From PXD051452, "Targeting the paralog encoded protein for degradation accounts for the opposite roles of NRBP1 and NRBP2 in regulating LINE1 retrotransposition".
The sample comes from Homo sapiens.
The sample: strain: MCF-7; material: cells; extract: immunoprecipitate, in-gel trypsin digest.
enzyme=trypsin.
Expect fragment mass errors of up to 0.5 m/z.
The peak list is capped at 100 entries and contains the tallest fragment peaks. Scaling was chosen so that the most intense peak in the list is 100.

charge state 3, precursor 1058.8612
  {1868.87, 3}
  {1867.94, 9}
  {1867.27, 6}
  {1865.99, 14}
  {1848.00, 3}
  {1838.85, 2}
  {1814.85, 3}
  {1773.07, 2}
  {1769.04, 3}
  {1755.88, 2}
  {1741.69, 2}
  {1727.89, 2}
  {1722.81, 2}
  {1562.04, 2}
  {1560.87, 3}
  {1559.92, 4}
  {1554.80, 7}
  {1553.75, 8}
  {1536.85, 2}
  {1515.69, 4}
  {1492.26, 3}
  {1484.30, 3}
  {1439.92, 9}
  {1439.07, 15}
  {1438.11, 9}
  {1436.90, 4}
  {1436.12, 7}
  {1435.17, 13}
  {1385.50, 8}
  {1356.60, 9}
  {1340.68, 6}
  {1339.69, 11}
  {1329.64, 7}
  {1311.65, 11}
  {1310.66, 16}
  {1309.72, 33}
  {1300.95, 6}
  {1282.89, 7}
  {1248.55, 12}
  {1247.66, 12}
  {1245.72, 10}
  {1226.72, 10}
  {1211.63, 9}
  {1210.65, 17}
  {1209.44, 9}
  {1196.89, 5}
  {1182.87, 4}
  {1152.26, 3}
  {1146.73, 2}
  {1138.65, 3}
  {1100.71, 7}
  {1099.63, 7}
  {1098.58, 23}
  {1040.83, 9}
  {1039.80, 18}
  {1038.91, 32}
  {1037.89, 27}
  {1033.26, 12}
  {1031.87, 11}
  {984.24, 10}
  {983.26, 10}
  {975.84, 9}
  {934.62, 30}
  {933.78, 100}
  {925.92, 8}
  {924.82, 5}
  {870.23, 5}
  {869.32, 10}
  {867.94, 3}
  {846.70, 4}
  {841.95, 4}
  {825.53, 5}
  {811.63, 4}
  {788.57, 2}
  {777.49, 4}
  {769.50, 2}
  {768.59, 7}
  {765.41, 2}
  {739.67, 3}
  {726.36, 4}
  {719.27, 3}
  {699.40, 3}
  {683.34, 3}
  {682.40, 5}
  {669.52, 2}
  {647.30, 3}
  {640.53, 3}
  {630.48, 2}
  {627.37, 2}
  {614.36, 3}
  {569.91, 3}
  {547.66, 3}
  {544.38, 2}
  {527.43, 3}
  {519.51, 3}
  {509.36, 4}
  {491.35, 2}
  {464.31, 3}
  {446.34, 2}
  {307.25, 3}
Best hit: GDKYM[Oxidation]ATSQVLVPSKDVLQGTEEYLVC[Carbamidomethyl]K - confident
Chemical formula: C138H224N34O47S2; Theoretical neutral mass: 3173.5625 Da; Precursor error: -0.2 ppm; Explained intensity: 50%; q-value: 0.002; Neutral mass: 3173.562 Da
Matched peaks:
- 307.25: y2
- 446.34: b4-H2O
- 464.31: b4
- 765.41: b7-H2O
- 777.49: y13++
- 869.32: b16++
- 933.78: y16++
- 983.26: y17++
- 1038.91: b19++
- 1098.58: y9
- 1099.63: y9 iso1
- 1182.87: b22++
- 1196.89: y21++
- 1210.65: b11
- 1211.63: b11 iso1
- 1226.72: y10
- 1282.89: y23++
- 1309.72: b12
- 1310.66: b12 iso1
- 1339.69: y11
- 1340.68: y11 iso1
- 1356.60: y24++
- 1385.50: b25++
- 1435.17: b26++
- 1438.11: y25++
- 1536.85: y13-NH3
- 1553.75: y13
- 1554.80: y13 iso1
- 1769.04: y15
- 1848.00: y16-H2O
- 1865.99: y16